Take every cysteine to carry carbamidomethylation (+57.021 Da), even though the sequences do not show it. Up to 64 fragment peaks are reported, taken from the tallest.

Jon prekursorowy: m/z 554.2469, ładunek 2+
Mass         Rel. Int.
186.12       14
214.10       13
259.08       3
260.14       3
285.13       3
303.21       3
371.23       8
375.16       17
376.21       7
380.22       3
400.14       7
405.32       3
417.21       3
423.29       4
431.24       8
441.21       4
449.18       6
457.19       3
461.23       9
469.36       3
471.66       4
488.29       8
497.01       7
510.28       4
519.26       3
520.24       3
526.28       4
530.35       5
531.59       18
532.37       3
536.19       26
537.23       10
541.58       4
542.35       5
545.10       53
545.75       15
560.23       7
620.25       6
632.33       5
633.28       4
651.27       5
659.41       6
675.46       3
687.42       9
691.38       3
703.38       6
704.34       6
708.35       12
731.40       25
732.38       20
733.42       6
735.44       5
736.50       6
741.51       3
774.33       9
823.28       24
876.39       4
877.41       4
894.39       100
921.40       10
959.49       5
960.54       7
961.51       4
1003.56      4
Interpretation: NVADGYAHNF
How sure: secure
Alternative assignments: none in contention
PTMs: none
Formula: C49H66N14O16
Share of listed intensity explained: 41%
Backbone bonds with an ion: 6 of 9
Source protein: Large ribosomal subunit protein bL9 (rplI, P37437)
Position in protein: 20-29
Species: Bacillus subtilis
Precursor neutral mass: 1106.479 Da
Assignments:
a2	186.12
b2	214.10
b3	285.13
y3	417.21
b5	457.19
y4	488.29
parent-H2O++	545.10
b6	620.25
y5	651.27
y6	708.35
y7	823.28
y8-H2O	876.39
y8	894.39

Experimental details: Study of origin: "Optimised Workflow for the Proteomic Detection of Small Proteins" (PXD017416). Sample origin: Bacillus subtilis subsp. subtilis str. 168. Conditions of this sample: strain: 168 trp+; material: cells; extract: trypsin digest; method: LTQ Orbitrap Elite, CID. The digest was prepared with trypsin. Fragmentation technique: CID. Fragment masses are of low resolution, good to about 0.5 m/z.